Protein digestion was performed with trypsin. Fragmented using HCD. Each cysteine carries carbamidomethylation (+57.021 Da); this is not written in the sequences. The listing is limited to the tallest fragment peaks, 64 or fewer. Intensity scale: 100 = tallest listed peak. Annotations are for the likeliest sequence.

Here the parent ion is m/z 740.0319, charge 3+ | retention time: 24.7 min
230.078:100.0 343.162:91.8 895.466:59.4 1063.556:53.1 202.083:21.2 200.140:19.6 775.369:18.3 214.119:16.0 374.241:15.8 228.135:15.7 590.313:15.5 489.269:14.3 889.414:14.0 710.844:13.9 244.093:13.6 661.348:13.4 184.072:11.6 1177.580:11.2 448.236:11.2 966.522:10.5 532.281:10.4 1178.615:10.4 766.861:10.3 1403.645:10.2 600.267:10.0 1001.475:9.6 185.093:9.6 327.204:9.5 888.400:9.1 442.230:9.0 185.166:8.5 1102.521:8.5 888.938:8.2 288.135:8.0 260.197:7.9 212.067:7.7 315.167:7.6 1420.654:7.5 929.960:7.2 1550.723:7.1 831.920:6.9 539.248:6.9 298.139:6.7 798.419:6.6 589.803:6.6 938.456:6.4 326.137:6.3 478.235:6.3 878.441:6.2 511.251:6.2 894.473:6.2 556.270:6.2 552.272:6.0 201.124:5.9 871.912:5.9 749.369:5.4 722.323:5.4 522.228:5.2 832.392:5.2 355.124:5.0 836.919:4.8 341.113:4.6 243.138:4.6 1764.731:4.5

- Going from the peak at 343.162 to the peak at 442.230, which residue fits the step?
  The residue mass of valine (V) is 99.068, which matches the gap of 99.068.

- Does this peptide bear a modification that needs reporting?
  Yes, this peptide carries deamidation on N17.

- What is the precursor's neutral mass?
  It comes to 2217.074 Da, via (m/z − 1.00728) × 3.

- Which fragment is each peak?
  y2 at 260.197 | y3 at 374.241 | y4 at 489.269 | y5 at 590.313 | y6 at 661.348 | y7 at 798.419 | y8 at 895.466 | y8++ at 448.236 | y10 at 1063.556 | y10++ at 532.281 | y11 at 1177.580 | y13++ at 710.844 | y14++ at 775.369 | y15++ at 831.920 | y16++ at 888.938 | y17++ at 938.456 | b2 at 230.078 | b3 at 343.162 | b4 at 442.230 | b5 at 556.270 | b13 at 1420.654 | y8-NH3 at 878.441 | y14-NH3++ at 766.861 | y17-NH3++ at 929.960 | b2-H2O at 212.067 | b3-NH3 at 326.137 | b5-NH3 at 539.248 | b13-NH3 at 1403.645 | a2 at 202.083 | a3 at 315.167 | internal-NI-CO at 200.140 | internal-VN at 214.119 | internal-NI at 228.135 | internal-EN at 244.093 | internal-IVN at 327.204 | internal-PHATN[+0.9840] at 522.228

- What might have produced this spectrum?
  1) NDIVNIENENPAPHATN[+0.9840]NIK - probable

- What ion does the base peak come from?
  At m/z 230.078 the ion is b2, which denotes the first 2 residues (ND), charge 1+.

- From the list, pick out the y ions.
  y2, y3, y4, y5, y6, y7, y8, y10, y11, y13, y14, y15, y16 and y17.